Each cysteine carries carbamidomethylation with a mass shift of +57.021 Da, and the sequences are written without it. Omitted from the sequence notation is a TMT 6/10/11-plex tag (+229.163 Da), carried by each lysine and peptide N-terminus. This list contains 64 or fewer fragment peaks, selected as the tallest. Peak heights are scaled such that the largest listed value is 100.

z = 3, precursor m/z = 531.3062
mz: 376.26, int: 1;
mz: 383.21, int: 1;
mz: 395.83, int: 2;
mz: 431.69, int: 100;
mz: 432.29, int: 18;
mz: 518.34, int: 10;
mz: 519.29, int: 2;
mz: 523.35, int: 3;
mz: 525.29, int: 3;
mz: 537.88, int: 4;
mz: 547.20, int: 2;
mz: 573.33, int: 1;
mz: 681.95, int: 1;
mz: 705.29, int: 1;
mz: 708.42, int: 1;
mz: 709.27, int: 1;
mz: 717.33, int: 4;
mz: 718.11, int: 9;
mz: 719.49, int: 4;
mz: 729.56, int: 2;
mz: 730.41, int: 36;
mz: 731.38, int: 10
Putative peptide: KCDPDAAK, strong
Mods: only the fixed ones | Chemical formula: C60[13C]12H121N14[15N]3O20S | Precursor error: -2.5 ppm | Bonds covered: 2 of 7 | Protein: inorganic diphosphatase (Ppa1, Q499R7) | Species: Rattus norvegicus | Observed mass: 1590.897 Da | Termini: one end was not made by the enzyme | Order not fixed by the main ion series: K1-D3, P4-D5, A6-K8
Fragment matches:
mz: 376.26, int: 1 [n/a];
mz: 383.21, int: 1 [n/a];
mz: 395.83, int: 2 [n/a];
mz: 431.69, int: 100 [b3 2+];
mz: 432.29, int: 18 [n/a];
mz: 518.34, int: 10 [y3];
mz: 519.29, int: 2 [y3 13C];
mz: 523.35, int: 3 [n/a];
mz: 525.29, int: 3 [precursor-H2O 3+];
mz: 537.88, int: 4 [b5 2+];
mz: 547.20, int: 2 [n/a];
mz: 573.33, int: 1 [n/a];
mz: 681.95, int: 1 [n/a];
mz: 705.29, int: 1 [n/a];
mz: 708.42, int: 1 [n/a];
mz: 709.27, int: 1 [n/a];
mz: 717.33, int: 4 [n/a];
mz: 718.11, int: 9 [n/a];
mz: 719.49, int: 4 [a2];
mz: 729.56, int: 2 [b2-H2O];
mz: 730.41, int: 36 [y5];
mz: 731.38, int: 10 [y5 13C]

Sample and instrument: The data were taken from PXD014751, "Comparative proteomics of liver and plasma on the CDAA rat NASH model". The sample was sourced from Rattus norvegicus. Sample conditions: strain: Han Wistar (RjHan:WI); time: 12 weeks on diet; diet: CDAA and CSAA animals mixed in one TMT plex. The proteins underwent trypsin digestion. Instrument: Orbitrap Fusion Lumos; fragmentation: CID. Fragment masses are of low resolution, good to about 0.5 m/z.